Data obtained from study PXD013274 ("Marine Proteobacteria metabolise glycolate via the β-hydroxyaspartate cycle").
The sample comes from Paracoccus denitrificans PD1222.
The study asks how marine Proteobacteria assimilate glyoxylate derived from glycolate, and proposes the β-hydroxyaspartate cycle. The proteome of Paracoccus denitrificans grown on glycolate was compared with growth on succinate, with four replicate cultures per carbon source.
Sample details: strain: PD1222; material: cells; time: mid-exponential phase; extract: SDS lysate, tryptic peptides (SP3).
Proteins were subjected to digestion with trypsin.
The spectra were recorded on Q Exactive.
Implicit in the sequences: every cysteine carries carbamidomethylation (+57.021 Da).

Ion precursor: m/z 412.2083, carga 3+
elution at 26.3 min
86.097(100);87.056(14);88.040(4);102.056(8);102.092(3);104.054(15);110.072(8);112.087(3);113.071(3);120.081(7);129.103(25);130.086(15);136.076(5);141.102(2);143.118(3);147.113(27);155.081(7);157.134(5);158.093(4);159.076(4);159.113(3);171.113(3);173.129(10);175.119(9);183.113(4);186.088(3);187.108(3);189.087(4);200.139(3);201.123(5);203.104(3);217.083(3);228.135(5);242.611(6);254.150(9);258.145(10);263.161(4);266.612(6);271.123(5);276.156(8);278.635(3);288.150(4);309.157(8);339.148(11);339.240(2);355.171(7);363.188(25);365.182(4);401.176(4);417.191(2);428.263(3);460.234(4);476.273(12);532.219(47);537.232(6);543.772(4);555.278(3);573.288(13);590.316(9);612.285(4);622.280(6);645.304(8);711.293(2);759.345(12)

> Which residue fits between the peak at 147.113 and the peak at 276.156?
The spacing of 129.043 matches glutamate (E), whose residue mass is 129.043.

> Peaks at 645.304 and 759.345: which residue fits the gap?
Observed difference: 114.041. Matching residue: asparagine (N). Residue mass: 114.043.

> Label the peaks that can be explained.
* 147.113 = y1
* 276.156 = y2
* 363.188 = y3
* 476.273 = y4
* 590.316 = y5
* 288.150 = b2
* 417.191 = b3
* 532.219 = b4
* 266.612 = b4^2+
* 645.304 = b5
* 759.345 = b6
* 129.103 = y1-18
* 130.086 = y1-17
* 258.145 = y2-18
* 573.288 = y5-17
* 543.772 = y9-17^2+
* 271.123 = b2-17
* 173.129 = int(LS-28)
* 183.113 = int(LS-18)
* 189.087 = int(SE-28)
* 200.139 = int(LN-28)
* 201.123 = int(LS)
* 217.083 = int(SE)
* 228.135 = int(LN)
* 401.176 = int(RED)
* 86.097 = imm(L/I)
* 87.056 = imm(N)
* 88.040 = imm(D)
* 102.056 = imm(E)
* 104.054 = imm(M)
* 112.087 = imm(R-17)

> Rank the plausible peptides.
  MREDLNLSEK (99%)

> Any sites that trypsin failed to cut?
1: after R2.

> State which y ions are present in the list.
y1, y2, y3, y4 and y5.

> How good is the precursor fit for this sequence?
Theoretical m/z = 412.2081, thus error = +0.6 ppm.

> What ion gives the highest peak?
The signal at m/z 86.097 corresponds to imm(L/I), namely the immonium ion of leucine or isoleucine.